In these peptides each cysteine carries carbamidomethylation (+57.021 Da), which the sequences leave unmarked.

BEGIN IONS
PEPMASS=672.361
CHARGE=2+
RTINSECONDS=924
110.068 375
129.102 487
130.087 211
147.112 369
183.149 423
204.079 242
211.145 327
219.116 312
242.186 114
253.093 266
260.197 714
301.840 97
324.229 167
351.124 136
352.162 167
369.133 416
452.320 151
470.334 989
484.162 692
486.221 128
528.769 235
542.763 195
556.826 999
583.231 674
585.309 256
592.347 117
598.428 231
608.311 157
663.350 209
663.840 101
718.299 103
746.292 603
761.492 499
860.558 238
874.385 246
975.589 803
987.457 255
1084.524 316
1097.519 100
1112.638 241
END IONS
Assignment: CAHDVYKPILK - 0.99
Modifications: only the fixed ones
Formula: C61H98N16O16S
Intensity explained: 87%
Cleavages seen: 10 of 10
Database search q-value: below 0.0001
Taxon: Sordaria macrospora
Measured neutral mass: 1342.707 Da
Order not shown by the fragments: none
Ions assigned: y1-H2O 129.102, y1-NH3 130.087, y1 147.112, internal-PI-CO 183.149, a2 204.079, internal-PI 211.145, y2-H2O 242.186, internal-HD 253.093, y2 260.197, internal-PIL 324.229, b3-H2O 351.124, internal-HDV 352.162, b3 369.133, y4-H2O 452.320, y4 470.334, b4 484.162, b8++ 486.221, b9++ 542.763, y9++ 556.826, b5 583.231, y10++ 592.347, y5 598.428, parent-H2O++ 663.350, parent-NH3++ 663.840, a6 718.299, b6 746.292, y6 761.492, y7 860.558, b7 874.385, y8 975.589, b9 1084.524, y9 1112.638

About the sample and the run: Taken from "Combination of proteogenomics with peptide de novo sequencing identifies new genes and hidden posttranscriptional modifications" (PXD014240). The sample comes from Sordaria macrospora. The sample: strain: R19027 (wild type); genotype: wild type; genome: PRJNA391581; material: mycelium; time: 7 days; medium: BMM liquid medium; method: trypsin digestion, pH 8. Protease used: trypsin.